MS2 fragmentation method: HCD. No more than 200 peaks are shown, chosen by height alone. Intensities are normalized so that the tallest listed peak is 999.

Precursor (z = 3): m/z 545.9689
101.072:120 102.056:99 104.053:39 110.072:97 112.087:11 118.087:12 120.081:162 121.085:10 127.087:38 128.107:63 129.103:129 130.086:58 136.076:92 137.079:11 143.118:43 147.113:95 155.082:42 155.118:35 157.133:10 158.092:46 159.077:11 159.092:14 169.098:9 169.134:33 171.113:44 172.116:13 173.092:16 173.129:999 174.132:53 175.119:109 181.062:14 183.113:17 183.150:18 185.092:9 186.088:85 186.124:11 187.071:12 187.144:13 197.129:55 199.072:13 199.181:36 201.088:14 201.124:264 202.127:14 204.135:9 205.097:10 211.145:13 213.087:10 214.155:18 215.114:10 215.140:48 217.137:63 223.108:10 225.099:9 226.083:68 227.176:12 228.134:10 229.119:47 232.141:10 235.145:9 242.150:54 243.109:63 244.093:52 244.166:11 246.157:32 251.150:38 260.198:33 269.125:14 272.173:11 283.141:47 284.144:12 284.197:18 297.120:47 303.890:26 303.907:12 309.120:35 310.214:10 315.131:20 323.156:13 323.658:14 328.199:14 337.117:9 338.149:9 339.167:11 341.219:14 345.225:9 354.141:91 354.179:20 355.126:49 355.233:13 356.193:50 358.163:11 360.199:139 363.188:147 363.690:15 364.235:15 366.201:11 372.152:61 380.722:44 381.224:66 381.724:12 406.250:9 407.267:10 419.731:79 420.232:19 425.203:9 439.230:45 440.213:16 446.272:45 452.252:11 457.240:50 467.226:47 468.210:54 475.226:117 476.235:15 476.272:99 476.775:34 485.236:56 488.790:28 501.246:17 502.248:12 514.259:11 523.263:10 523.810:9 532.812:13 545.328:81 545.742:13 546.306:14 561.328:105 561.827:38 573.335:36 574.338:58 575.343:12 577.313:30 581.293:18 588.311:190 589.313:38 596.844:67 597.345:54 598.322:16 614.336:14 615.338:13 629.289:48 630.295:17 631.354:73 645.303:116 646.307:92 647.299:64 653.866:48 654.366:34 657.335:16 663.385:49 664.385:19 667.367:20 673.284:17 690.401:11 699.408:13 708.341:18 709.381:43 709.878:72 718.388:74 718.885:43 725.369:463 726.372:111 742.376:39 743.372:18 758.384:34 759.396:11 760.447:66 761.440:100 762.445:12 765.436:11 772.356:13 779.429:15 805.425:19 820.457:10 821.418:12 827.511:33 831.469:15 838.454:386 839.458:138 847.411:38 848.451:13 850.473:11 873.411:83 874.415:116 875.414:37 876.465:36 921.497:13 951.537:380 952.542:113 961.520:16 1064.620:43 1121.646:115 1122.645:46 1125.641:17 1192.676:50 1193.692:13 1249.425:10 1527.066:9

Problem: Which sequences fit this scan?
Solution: TVENAGIILHIDNAR
Confidence: 99%

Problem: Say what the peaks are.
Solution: 173.129 (a2), 725.369 (y6), 838.454 (y7), 951.537 (y8), 201.124 (b2), 588.311 (y5), 363.188 (y6²⁺), 360.199 (y3), 839.458 (y7+i), 475.226 (y4), 1121.646 (y10), 952.542 (y8+i), 726.372 (y6+i), 175.119 (y1), 561.328 (y10²⁺), 102.056 (immonium E), 476.272 (y8²⁺), 110.072 (immonium H), 186.088 (internal-NA), 419.731 (y7²⁺), 718.388 (y13²⁺), 709.878 (y13-NH3²⁺), 226.083 (internal-EN-H2O), 596.844 (y11²⁺), 243.109 (internal-NAG), 372.152 (internal-ENAG), 242.150 (internal-AGI), 597.345 (y11²⁺+i), 174.132 (a2+i), 244.093 (internal-EN), 1192.676 (y11), 356.193 (internal-NAGI), 653.866 (y12²⁺), 297.120 (internal-ENA-H2O), 229.119 (internal-VE), 1122.645 (y10+i), 158.092 (y1-NH3), 171.113 (internal-GI), 709.381 (y13-H2O²⁺), 143.118 (internal-GI-CO), 1064.620 (y9), 718.885 (y13²⁺+i), 251.150 (internal-LH), 589.313 (y5+i), 561.827 (y10²⁺+i), 199.181 (internal-II-CO), 476.775 (y8²⁺+i), 654.366 (y12²⁺+i), 246.157 (y2), 354.179 (y6-H2O²⁺), 315.131 (internal-ENA), 420.232 (y7²⁺+i), 708.341 (y6-NH3), 284.197 (internal-GII), 183.113 (b2-H2O), 364.235 (internal-ILH), 363.690 (y6²⁺+i), 202.127 (b2+i), 532.812 (y9²⁺), 172.116 (internal-GI+i), 355.233 (internal-AGII), 227.176 (internal-II), 112.087 (immonium R-NH3), 523.810 (y9-H2O²⁺)

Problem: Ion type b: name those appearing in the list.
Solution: b2.

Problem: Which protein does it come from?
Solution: Keratin, type I cytoskeletal 24 (KRT24, Q2M2I5), residues 210 to 224.